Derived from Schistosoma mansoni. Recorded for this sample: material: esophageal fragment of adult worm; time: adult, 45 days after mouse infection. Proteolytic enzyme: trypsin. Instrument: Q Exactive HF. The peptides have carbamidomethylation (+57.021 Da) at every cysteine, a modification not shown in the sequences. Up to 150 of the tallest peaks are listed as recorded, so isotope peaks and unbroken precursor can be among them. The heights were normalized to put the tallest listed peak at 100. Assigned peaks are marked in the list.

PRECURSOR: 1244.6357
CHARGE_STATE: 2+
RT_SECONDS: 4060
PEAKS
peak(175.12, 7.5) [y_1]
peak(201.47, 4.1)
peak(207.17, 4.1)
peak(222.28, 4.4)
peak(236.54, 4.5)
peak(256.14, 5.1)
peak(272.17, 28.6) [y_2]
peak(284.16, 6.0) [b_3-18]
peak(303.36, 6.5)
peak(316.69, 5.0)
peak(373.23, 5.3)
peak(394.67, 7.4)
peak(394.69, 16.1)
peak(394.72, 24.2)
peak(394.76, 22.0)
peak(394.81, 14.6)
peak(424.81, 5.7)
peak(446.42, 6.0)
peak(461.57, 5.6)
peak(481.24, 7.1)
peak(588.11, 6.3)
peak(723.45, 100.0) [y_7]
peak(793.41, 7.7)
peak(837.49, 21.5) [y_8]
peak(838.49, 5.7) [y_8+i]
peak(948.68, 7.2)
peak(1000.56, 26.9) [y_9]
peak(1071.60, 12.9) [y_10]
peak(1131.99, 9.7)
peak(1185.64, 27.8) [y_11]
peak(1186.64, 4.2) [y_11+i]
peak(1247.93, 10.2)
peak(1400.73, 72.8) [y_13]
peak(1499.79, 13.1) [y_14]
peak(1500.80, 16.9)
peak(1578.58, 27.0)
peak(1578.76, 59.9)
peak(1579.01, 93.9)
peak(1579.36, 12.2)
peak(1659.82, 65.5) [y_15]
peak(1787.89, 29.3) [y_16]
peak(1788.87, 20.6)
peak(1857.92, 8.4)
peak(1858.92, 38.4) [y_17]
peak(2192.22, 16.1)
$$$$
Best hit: TSLGGTLAQCVNTNAYNPGALLPR
Assignment confidence: secure
Mods: only the fixed ones
Formula: C106H174N32O35S
Monoisotopic mass: 2487.2540 Da
Precursor error: +1.1 ppm
Cleavages seen: 12 of 23
Neutral mass: 2487.257 Da